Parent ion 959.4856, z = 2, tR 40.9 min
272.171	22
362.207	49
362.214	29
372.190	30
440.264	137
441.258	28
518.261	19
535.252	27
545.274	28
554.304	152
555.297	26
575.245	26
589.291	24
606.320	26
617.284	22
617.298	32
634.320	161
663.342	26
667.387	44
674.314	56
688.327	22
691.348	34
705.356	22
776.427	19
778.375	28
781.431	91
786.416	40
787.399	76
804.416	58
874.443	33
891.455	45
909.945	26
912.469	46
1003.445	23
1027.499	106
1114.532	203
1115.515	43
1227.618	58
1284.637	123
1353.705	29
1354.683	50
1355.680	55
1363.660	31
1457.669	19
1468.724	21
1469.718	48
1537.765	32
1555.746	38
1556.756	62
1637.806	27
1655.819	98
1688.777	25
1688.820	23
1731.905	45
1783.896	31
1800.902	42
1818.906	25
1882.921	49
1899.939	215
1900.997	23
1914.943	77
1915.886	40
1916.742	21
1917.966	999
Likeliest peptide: VYVSNAGLSN[Deamidated]MNINPAPR (confidence 99%)
Mods: deamidation on N10
Calculated monoisotopic mass: 1916.9414 Da
Precursor error: +7.9 ppm
Bonds covered: 15 of 17
Source protein: Uncharacterized protein (D1632_06705, A0A3M7L999)
Residues: 163-180
Order not shown by the fragments: P15-A16, P17-R18
Identified fragments: [(1114.532, "y10+"), (634.320, "b6+"), (554.304, "y5+"), (440.264, "y4+"), (1284.637, "y12+"), (1027.499, "y9+"), (1655.819, "y16+"), (781.431, "y7+"), (787.399, "b8-NH3+"), (1556.756, "y15+"), (804.416, "b8+"), (1227.618, "y11+"), (674.314, "b7-NH3+"), (1355.680, "y13+"), (362.207, "b3+"), (1469.718, "y14+"), (912.469, "y8+"), (891.455, "b9+"), (667.387, "y6+"), (786.416, "b8-H2O+"), (691.348, "b7+"), (617.298, "b6-NH3+"), (372.190, "internal-VSNA"), (545.274, "b5-H2O+"), (1637.806, "y16-H2O+"), (909.945, "y17++"), (663.342, "a7+"), (272.171, "y2+"), (776.427, "a8+")]

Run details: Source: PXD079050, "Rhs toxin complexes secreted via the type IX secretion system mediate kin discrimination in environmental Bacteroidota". Organism: Chryseobacterium nematophagum. The study asks how Rhs toxin complexes (RtnA, RtnB, RtnC) of Chryseobacterium nematophagum are secreted and whether secretion depends on the type IX secretion system. Culture supernatant proteins (secretomes) from wild type and a T9SS mutant were compared by label-free proteomics, three replicates each. Peptides were produced with trypsin as the protease. The instrument used was timsTOF HT.